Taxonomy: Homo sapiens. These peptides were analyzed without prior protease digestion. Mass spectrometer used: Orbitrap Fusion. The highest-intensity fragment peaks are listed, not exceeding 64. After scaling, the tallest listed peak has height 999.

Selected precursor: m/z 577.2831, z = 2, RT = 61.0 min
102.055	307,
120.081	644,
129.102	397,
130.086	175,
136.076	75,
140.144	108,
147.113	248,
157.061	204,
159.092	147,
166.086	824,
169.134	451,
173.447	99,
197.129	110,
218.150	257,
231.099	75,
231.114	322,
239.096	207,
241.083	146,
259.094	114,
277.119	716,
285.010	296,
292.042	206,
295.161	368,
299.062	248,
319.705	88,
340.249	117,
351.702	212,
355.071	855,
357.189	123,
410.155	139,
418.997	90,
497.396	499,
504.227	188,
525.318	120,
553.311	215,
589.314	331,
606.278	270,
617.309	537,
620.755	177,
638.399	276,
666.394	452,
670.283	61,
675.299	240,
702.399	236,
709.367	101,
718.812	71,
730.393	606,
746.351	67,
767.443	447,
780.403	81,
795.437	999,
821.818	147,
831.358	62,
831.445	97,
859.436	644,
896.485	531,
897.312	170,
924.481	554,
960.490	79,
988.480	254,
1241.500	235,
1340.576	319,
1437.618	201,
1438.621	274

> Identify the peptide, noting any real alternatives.
1) AERM[Oxidation]ILEEF (98%)

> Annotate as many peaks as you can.
Imm-E at 102.055, Imm-F at 120.081, y1 at 166.086, y2-H2O at 277.119, b3 at 357.189, b4 at 504.227, b5-CH4SO at 553.311, a5 at 589.314, b5 at 617.309, b6-CH4SO at 666.394, a6 at 702.399, b6 at 730.393, b7-CH4SO at 795.437, a7 at 831.445, b7 at 859.436, b8-CH4SO at 924.481, a8 at 960.490, b8 at 988.480

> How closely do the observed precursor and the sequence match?
Using the theoretical m/z of 577.2815, one obtains an error of +2.7 ppm.

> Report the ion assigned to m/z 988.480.
The ion b8 gives the peak at m/z 988.480; it corresponds to the first 8 residues (AERMILEE), charge 1+.

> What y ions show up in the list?
y1.

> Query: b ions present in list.
b3, b4, b5, b6, b7 and b8.